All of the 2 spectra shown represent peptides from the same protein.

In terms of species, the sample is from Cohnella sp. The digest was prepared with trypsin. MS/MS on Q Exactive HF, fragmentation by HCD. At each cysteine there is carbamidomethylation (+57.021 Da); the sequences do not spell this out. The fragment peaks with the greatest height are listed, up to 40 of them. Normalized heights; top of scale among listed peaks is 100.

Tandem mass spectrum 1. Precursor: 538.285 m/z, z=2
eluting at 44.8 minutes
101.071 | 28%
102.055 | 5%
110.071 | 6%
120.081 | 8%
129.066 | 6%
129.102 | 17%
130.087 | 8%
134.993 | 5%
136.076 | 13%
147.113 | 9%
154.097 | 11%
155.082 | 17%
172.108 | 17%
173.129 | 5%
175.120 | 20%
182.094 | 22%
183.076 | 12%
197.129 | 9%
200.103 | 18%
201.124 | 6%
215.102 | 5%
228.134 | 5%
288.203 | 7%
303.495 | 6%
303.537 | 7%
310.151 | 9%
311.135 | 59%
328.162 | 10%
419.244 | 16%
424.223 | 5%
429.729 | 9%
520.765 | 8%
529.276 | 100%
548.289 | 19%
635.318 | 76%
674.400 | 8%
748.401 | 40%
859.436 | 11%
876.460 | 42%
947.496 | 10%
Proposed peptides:
1) QAQLSEMLR (very strong)
Annotated peaks: 101.071: a1; 102.055: imm E; 172.108: a2; 173.129: int LS-CO; 175.120: y1; 182.094: b2-H2O; 183.076: b2-NH3; 200.103: b2; 201.124: int LS; 288.203: y2; 310.151: b3-H2O; 311.135: b3-NH3; 328.162: b3; 419.244: y3; 424.223: b4-NH3; 429.729: y7-H2O(2+); 529.276: prec-H2O(2+); 548.289: y4; 635.318: y5; 748.401: y6; 859.436: y7-NH3; 876.460: y7; 947.496: y8

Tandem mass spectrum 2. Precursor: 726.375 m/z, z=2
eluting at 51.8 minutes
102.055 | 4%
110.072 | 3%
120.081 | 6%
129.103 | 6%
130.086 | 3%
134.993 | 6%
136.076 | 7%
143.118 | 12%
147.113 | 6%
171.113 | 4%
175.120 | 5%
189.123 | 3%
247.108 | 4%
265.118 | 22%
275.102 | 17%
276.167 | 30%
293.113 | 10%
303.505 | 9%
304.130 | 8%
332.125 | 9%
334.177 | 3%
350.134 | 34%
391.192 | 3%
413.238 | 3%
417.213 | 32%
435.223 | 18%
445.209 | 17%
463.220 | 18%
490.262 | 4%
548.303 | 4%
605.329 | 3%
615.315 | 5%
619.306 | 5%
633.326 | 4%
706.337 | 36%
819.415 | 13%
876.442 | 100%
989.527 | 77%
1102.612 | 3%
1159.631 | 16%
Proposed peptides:
1) EYGIIGISEVDTR (very strong)
Annotated peaks: 102.055: a1; 136.076: imm Y; 143.118: int GI-CO; 171.113: int GI; 175.120: y1; 265.118: a2; 275.102: b2-H2O; 276.167: y2; 293.113: b2; 332.125: b3-H2O; 334.177: int YGI; 350.134: b3; 391.192: y3; 435.223: a4; 445.209: b4-H2O; 463.220: b4; 490.262: y4; 605.329: a6; 615.315: b6-H2O; 619.306: y5; 633.326: b6; 706.337: y6; 819.415: y7; 876.442: y8; 989.527: y9; 1102.612: y10; 1159.631: y11

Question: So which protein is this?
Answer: Carbamoyl phosphate synthase small chain (carA, A0ABT6TI76, Cohnella hashimotonis).

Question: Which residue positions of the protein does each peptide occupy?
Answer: EYGIIGISEVDTR (102-114), QAQLSEMLR (365-373).

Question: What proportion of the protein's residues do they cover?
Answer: They account for 22 of the protein's 381 residues (6%).